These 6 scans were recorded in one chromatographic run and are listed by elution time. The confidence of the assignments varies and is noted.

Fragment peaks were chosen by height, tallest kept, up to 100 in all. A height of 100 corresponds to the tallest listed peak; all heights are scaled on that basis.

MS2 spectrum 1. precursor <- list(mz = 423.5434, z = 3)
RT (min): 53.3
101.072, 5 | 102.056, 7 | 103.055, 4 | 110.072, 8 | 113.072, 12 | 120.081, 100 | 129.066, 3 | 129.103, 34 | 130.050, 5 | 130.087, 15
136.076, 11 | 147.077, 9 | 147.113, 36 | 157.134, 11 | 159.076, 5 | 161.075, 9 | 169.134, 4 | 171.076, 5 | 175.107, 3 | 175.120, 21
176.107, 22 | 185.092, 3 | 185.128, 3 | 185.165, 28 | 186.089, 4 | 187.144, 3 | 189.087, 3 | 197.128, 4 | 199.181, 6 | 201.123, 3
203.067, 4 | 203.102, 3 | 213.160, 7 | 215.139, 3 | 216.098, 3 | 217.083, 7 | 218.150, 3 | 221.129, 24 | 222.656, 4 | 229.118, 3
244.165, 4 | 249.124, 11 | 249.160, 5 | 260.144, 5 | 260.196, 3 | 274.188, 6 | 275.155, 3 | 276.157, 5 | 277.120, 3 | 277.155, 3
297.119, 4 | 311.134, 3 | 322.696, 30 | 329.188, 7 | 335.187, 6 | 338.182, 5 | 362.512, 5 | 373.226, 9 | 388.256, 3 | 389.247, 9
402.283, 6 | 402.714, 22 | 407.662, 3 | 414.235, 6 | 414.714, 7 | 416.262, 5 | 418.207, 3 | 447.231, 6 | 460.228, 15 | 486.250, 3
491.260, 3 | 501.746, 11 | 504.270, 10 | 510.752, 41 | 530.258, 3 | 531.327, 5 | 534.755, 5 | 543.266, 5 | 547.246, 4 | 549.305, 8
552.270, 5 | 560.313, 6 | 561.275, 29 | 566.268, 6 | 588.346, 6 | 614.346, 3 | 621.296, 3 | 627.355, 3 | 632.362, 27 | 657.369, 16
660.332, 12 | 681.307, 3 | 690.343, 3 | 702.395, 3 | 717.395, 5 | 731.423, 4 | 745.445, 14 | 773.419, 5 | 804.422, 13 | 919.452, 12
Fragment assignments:
175.120,y1+
274.188,y2+
402.283,y3+
588.346,y4+
717.395,y5+
804.422,y6+
402.714,y6++
919.452,y7+
460.228,y7++
510.752,y8++
561.275,y9++
249.124,b2+
501.746,y8-H2O++
552.270,y9-H2O++
221.129,a2+
414.235,int E[Carbamidomethyl]KV
102.056,immonium E
120.081,immonium F
Best match: FTTDSEE[Carbamidomethyl]KVR - uncertain; or FTTDSE[Carbamidomethyl]EKVR - outside chance

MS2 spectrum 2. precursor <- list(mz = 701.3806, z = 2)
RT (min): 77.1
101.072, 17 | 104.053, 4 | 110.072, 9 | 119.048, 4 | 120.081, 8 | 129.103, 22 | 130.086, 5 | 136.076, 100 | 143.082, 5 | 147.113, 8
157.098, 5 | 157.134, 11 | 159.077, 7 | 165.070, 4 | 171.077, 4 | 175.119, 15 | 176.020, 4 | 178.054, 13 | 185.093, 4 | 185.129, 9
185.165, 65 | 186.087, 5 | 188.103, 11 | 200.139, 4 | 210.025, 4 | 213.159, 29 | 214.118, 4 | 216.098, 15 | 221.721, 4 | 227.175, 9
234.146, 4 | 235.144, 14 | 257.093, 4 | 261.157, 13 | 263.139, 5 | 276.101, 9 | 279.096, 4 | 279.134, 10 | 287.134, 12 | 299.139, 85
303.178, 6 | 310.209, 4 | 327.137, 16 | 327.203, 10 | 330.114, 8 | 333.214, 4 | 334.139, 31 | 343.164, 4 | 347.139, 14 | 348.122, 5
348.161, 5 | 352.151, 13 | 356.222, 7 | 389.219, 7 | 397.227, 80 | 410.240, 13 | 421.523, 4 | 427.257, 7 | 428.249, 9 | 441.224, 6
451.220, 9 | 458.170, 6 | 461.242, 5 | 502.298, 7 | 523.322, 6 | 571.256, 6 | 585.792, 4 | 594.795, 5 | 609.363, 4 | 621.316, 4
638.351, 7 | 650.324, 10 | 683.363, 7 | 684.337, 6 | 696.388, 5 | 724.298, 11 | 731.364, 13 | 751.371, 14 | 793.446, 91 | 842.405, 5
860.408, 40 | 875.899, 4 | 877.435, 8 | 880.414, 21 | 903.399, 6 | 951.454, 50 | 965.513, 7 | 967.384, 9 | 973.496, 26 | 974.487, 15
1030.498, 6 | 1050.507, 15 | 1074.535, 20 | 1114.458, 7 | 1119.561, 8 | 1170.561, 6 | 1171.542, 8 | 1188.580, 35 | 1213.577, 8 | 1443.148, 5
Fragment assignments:
147.113,y1+
261.157,y2+
389.219,y3+
502.298,y4+
731.364,y6+
860.408,y7+
973.496,y8+
1074.535,y9+
1188.580,y10+
594.795,y10++
213.159,b2+
327.203,b3+
428.249,b4+
129.103,y1-H2O+
130.086,y1-NH3+
842.405,y7-H2O+
1170.561,y10-H2O+
1171.542,y10-NH3+
585.792,y10-H2O++
410.240,b4-H2O+
523.322,b5-H2O+
185.165,a2+
101.072,immonium Q
Best match: IVNTIENDLQNK selected as M+1 - probable

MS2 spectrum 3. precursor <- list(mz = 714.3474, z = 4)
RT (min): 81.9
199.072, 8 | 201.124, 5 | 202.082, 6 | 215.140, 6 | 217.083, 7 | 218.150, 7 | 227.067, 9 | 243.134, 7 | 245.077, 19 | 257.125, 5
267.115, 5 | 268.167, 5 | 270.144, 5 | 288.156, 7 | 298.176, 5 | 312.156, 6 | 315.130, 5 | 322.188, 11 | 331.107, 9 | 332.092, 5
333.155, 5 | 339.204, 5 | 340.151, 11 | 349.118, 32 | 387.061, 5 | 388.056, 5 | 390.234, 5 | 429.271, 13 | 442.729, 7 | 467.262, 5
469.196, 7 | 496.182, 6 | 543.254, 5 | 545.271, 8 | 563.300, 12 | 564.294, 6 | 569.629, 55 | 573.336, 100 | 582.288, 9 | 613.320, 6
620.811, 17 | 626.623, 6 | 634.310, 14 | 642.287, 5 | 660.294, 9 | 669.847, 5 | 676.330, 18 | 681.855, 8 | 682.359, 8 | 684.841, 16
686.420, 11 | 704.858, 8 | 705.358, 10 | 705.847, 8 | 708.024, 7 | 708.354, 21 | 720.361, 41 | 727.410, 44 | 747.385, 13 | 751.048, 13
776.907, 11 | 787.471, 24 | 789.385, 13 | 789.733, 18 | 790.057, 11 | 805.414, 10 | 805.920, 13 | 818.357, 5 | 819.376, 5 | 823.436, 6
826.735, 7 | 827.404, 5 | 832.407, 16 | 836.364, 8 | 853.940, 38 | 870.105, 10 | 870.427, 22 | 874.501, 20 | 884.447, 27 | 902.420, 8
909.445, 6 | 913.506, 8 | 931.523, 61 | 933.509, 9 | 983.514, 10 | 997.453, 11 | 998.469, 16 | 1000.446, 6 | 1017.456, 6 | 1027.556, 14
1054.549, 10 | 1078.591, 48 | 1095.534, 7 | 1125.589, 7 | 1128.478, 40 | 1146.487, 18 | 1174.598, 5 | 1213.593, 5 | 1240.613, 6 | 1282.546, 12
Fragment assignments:
218.150,y2+
390.234,y4+
634.310,y6+
747.385,y7+
884.447,y8+
442.729,y8++
983.514,y9+
1054.549,y10+
1125.589,y11+
563.300,y11++
1240.613,y12+
620.811,y12++
684.841,y13++
720.361,y14++
776.907,y15++
805.414,y16++
853.940,y17++
569.629,y17+++
751.048,y22+++
789.385,y23+++
832.407,y24+++
870.105,y25+++
245.077,b2+
1017.456,b9+
1146.487,b10+
201.124,y2-NH3+
676.330,y13-NH3++
909.445,y18-H2O++
227.067,b2-H2O+
340.151,b3-H2O+
469.196,b4-H2O+
1128.478,b10-H2O+
1282.546,b12-H2O+
217.083,a2+
268.167,int PGL
315.130,int AQD
339.204,int PGLA
467.262,int PGLAQ
582.288,int PGLAQD
805.920,y16++ isotope
Best match: EDLEDTRGTEPGLAQDAAVHIDETAAK selected as M+2 - secure

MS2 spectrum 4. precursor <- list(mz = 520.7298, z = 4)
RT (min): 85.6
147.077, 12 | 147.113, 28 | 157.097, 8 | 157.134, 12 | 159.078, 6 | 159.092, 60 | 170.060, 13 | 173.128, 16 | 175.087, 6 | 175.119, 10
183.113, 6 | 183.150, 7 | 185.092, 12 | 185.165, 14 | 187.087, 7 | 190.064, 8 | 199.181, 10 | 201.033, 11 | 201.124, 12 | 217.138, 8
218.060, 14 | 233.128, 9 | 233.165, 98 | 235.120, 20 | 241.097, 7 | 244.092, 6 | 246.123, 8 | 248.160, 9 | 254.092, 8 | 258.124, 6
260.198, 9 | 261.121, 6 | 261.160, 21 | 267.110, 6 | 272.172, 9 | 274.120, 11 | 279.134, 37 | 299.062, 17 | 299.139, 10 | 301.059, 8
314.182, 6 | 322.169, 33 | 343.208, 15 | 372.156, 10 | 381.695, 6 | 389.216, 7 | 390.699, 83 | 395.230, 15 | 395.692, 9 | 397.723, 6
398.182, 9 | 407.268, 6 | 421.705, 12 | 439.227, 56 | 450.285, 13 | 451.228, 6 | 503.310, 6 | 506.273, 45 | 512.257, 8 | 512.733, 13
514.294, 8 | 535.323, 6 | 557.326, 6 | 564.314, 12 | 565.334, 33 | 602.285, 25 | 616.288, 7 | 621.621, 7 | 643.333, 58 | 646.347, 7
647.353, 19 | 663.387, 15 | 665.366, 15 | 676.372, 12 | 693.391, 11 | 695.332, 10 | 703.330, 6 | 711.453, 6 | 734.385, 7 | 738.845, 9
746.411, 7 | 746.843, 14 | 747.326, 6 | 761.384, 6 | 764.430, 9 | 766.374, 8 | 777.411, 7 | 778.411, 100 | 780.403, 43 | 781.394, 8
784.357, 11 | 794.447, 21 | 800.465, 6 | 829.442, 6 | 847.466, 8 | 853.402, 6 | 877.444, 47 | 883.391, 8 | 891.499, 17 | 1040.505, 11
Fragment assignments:
175.119,y1+
272.172,y2+
343.208,y3+
506.273,y4+
643.333,y5+
322.169,y5++
390.699,y6++
877.444,y7+
439.227,y7++
1040.505,y8+
602.285,y9++
703.330,y10++
746.843,y11++
883.391,y13++
621.621,y14+++
218.060,b2+
190.064,a2+
398.182,int YPH
159.092,immonium W
Best match: GC[Carbamidomethyl]PSWSW[Oxidation]YYPHHYAPR - uncertain; or GC[Carbamidomethyl]PSW[Oxidation]SWYYPHHYAPR - outside chance

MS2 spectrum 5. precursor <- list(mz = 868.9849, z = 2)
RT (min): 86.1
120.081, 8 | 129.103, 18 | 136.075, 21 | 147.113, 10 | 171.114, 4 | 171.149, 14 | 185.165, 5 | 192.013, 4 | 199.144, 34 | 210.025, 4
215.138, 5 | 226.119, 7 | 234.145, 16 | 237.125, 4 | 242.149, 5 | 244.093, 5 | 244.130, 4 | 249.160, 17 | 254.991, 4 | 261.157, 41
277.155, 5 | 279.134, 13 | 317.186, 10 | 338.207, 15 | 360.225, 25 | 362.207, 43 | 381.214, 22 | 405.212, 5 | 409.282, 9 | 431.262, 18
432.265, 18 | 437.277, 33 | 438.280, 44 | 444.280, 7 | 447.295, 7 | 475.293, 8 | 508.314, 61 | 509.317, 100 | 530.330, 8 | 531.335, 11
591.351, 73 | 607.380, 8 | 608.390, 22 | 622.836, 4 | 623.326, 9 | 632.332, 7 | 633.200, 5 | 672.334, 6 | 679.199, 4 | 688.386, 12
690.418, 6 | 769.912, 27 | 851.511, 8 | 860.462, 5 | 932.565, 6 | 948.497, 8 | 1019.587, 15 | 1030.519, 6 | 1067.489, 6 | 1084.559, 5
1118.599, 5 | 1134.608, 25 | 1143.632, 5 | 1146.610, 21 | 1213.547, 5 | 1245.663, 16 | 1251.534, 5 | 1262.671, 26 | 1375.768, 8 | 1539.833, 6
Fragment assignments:
147.113,y1+
234.145,y2+
381.214,y3+
591.351,y5+
690.418,y6+
932.565,y8+
1019.587,y9+
1134.608,y10+
1262.671,y11+
1375.768,y12+
688.386,y12++
769.912,y13++
199.144,b2+
362.207,b3+
475.293,b4+
1146.610,b10+
129.103,y1-H2O+
1245.663,y11-NH3+
622.836,y11-H2O++
623.326,y11-NH3++
1030.519,b9-NH3+
171.149,a2+
447.295,a4+
860.462,prec-NH3++
242.149,int IQ
244.093,int QD
249.160,int YI-CO
277.155,int YI
405.212,int YIQ
120.081,immonium F
136.075,immonium Y
Best match: VVYIQDSGK[Carbamidomethyl]VPIFSK - favoured

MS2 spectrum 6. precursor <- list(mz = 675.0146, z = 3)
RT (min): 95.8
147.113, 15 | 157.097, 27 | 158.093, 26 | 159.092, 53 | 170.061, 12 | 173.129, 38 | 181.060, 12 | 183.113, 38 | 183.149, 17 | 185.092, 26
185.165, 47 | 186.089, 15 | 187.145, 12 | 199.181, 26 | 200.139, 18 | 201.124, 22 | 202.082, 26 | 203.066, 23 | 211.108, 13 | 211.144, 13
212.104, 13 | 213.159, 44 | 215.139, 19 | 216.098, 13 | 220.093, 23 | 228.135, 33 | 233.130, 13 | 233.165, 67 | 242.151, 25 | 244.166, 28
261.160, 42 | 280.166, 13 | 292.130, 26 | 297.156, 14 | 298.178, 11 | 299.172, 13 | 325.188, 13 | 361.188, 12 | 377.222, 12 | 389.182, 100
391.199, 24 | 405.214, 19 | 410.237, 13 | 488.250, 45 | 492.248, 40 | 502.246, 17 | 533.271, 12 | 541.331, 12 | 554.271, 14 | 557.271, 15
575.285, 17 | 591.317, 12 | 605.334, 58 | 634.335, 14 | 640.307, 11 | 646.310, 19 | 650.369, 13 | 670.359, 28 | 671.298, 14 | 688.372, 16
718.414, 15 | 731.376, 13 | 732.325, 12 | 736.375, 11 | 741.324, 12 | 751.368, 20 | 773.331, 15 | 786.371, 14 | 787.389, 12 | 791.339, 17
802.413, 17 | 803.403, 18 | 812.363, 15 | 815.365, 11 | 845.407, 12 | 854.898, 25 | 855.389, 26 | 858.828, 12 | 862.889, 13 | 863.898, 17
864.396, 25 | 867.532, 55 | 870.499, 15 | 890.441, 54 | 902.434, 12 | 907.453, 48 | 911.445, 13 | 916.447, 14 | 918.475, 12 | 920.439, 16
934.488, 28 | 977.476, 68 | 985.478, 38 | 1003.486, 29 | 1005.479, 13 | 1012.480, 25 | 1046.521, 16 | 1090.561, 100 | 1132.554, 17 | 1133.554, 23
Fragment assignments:
147.113,y1+
244.166,y2+
391.199,y3+
492.248,y4+
605.334,y5+
718.414,y6+
410.237,y7++
934.488,y8+
242.151,b3+
405.214,b4+
533.271,b5+
541.331,y5-CH4SO+
870.499,y8-CH4SO+
736.375,y14-H2O++
Best match: AGIYQPNGSSIDTLLTM[Oxidation]PK selected as M+1 - probable

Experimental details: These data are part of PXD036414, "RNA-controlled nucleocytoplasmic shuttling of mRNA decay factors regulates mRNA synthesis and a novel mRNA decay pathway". The specimen is from Saccharomyces cerevisiae. FLAG-tagged Xrn1 interactome affinity purified from yeast, separated by SDS-PAGE, in-gel trypsin digestion, LC-MS/MS on Q Exactive. The sample: treatment: anti-FLAG pull-down (bait Xrn1-FLAG); extract: SDS-PAGE in-gel tryptic digest. Protease: trypsin. Recorded with HCD fragmentation (instrument: Q Exactive).